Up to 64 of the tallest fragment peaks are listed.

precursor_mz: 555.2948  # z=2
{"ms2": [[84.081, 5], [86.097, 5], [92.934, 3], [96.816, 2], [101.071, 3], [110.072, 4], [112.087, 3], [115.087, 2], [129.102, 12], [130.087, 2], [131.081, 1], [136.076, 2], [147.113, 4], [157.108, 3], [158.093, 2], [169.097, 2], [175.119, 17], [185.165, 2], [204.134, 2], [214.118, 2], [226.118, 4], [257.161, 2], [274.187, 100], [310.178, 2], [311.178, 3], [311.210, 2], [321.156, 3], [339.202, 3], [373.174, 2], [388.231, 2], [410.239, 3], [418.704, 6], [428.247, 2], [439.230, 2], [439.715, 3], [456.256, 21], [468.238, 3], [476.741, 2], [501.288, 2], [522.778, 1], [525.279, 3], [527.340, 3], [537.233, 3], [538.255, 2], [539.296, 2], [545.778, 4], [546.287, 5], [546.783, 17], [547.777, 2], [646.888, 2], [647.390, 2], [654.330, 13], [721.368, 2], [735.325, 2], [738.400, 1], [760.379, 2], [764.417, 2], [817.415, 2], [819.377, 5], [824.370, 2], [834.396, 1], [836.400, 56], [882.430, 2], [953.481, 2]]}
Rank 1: RALDAGHDVR
Est. probability: 99%
PTMs: none; Precursor error: +1.2 ppm; Share of listed intensity explained: 70%; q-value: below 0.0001; Order not shown by the fragments: A2-D4, A5-H7
Peak identities:
* 86.097 = immonium L/I
* 110.072 = immonium H
* 112.087 = immonium R-NH3
* 157.108 = y1-H2O
* 158.093 = y1-NH3
* 175.119 = y1
* 257.161 = y2-NH3
* 274.187 = y2
* 418.704 = b8++
* 439.230 = b4-NH3
* 456.256 = b4
* 468.238 = b9++
* 546.287 = precursor-H2O++
* 546.783 = precursor-NH3++
* 654.330 = y6
* 721.368 = b7
* 819.377 = b8-NH3
* 836.400 = b8
* 953.481 = y9

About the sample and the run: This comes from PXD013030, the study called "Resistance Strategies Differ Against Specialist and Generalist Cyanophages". Experimental condition: organism: Synechococcus; treatment: uninfected. The protein sample was treated with trypsin for digestion. Spectra from Q Exactive, fragmentation method HCD.